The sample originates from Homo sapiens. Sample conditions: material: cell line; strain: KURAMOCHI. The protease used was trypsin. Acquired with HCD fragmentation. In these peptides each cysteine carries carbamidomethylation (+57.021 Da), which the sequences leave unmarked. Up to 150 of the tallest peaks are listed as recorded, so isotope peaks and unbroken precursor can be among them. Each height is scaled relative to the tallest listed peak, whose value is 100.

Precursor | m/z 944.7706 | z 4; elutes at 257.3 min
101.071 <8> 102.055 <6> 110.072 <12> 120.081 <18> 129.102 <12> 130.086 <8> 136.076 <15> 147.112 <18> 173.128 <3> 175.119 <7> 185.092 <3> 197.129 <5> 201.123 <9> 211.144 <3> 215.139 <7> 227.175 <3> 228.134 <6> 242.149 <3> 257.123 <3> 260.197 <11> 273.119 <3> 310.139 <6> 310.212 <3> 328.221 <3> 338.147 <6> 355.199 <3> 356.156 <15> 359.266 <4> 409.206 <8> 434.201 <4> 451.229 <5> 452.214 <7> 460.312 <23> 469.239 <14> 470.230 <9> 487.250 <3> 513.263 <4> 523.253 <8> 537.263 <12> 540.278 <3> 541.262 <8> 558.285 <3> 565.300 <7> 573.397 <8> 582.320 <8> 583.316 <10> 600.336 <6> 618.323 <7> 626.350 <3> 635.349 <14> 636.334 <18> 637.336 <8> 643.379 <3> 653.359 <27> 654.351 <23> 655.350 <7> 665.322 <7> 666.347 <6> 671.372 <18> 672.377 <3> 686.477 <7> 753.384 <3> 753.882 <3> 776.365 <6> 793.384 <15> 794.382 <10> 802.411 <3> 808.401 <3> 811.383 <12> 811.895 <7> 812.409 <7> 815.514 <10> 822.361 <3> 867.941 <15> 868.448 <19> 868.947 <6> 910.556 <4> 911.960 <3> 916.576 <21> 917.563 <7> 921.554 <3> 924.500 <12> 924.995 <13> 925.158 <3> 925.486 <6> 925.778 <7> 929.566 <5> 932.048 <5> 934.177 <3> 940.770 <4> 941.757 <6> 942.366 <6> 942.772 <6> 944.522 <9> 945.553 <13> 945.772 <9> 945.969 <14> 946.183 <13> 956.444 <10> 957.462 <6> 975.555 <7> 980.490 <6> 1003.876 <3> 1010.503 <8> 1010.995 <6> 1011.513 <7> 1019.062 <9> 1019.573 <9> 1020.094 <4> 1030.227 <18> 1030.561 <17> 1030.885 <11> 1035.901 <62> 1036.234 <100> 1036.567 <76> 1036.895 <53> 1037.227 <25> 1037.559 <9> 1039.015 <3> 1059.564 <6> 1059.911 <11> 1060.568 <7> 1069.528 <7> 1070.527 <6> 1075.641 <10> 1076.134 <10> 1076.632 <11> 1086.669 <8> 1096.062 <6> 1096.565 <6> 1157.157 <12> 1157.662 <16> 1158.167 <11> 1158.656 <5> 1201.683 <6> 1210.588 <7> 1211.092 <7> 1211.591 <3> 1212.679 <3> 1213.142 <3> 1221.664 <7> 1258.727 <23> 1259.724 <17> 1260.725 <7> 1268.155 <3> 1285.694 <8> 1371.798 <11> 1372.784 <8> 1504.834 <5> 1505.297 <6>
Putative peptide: NGTTILAPPDVQQQYLSSIQHLLGDGLTELITVIK
Chance of being right: 0.99
Modified residues: none; Formula: C169H279N43O54; Calculated monoisotopic mass: 3775.0408 Da; Mass error: +3.3 ppm; Taxon: Homo sapiens; Order not shown by the fragments: N1-T3, T4-I5, P9-D10, V11-Q14, L16-S17, I19-L22, G26-L27
Annotation: y1 (147.112) | y2 (260.197) | y3 (359.266) | y4 (460.312) | y5 (573.397) | y6 (686.477) | y7 (815.514) | y8 (916.576) | y10 (1086.669) | y11 (1201.683) | y12 (1258.727) | y13 (1371.798) | y17^2 (932.048) | y18^2 (975.555) | y20^2 (1075.641) | y21^2 (1157.157) | y27^2 (1504.834) | y28^3 (1035.901) | y29^3 (1059.564) | b3 (273.119) | b5 (487.250) | b6 (600.336) | b7 (671.372) | b10 (980.490) | y1-18 (129.102) | y1-17 (130.086) | y22-17^2 (1212.679) | b4-18 (356.156) | b5-18 (469.239) | b5-17 (470.230) | b6-18 (582.320) | b6-17 (583.316) | b7-18 (653.359) | b7-17 (654.351) | a7 (643.379) | int. LS-28 (173.128) | int. TI-18 (197.129) | int. LS (201.123) | int. TI (215.139) | int. IL (227.175) | int. VQ (228.134) | int. IQ (242.149) | int. QQ (257.123) | int. PPD (310.139) | int. TIL-18 (310.212) | int. TIL (328.221) | int. PPDV (409.206) | int. PPDVQ (537.263) | int. PPDVQQ (665.322) | imm Q (101.071) | imm E (102.055) | imm H (110.072) | imm Y (136.076) | b7-17 M+1 (655.350) | b7 M+1 (672.377) | y28^3 M+1 (1036.234) | y28^3 M+2 (1036.567) | y28^3 M+3 (1036.895) | y20^2 M+1 (1076.134) | y20^2 M+2 (1076.632) | y21^2 M+1 (1157.662) | y21^2 M+2 (1158.167) | y12 M+1 (1259.724) | y12 M+2 (1260.725)